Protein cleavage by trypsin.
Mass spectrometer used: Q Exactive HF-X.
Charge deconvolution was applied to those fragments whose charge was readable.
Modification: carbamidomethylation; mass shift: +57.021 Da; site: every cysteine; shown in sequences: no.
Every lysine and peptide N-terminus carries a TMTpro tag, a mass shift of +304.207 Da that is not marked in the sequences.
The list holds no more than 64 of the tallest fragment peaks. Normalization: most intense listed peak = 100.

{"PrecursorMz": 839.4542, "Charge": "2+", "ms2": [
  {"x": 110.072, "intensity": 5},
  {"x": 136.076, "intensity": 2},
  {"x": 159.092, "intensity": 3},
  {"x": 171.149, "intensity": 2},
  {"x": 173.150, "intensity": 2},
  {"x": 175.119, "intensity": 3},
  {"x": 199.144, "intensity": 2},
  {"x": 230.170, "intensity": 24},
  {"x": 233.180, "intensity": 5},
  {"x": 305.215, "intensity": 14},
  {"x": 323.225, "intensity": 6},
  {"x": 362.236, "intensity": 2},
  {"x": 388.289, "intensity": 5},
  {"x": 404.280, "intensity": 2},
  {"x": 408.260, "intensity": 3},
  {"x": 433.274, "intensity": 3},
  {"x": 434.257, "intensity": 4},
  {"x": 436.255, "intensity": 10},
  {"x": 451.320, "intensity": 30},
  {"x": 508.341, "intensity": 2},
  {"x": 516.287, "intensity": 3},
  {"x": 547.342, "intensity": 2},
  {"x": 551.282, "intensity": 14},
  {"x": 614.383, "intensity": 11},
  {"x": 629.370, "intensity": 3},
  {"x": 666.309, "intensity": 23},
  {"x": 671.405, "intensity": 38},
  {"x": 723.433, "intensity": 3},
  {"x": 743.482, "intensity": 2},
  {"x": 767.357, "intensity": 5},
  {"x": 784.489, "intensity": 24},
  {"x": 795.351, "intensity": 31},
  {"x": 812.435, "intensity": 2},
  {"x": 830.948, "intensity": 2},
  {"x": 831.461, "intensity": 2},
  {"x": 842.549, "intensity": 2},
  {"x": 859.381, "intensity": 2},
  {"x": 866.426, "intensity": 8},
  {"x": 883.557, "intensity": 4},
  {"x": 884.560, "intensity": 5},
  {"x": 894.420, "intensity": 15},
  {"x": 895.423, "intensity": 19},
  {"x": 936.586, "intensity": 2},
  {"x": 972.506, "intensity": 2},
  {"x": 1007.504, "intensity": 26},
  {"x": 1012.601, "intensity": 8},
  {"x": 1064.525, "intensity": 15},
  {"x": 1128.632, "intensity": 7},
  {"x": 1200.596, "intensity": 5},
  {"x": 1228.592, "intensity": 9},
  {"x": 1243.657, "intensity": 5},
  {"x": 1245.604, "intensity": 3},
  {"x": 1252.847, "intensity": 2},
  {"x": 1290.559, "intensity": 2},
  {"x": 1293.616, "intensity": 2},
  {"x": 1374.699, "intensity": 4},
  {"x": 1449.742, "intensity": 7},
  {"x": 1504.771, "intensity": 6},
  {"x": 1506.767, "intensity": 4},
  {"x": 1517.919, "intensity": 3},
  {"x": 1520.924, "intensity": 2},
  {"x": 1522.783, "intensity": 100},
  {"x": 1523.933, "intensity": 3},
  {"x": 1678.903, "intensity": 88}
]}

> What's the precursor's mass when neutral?
It is 1676.894 Da, since (m/z − 1.00728) × 2 gives that value.

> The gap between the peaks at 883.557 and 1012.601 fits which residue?
That is a gap of 129.044, so it matches glutamate (E) (residue mass 129.043).

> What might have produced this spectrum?
- MDDEVLGYK (prob. 99%)

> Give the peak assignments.
136.076 imm. Y; 305.215 tag ion; 408.260 a1; 436.255 b1; 451.320 y1; 551.282 b2; 614.383 y2; 666.309 b3; 671.405 y3; 767.357 a4; 784.489 y4; 795.351 b4; 830.948 prec-NH3++; 866.426 a5; 883.557 y5; 894.420 b5; 1007.504 b6; 1012.601 y6; 1064.525 b7

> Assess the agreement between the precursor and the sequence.
The computed m/z is 839.4543; the error is therefore -0.1 ppm.

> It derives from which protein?
Dematin (DMTN, A0A9F5N100), residues 56 to 64.

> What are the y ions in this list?
y1, y2, y3, y4, y5 and y6.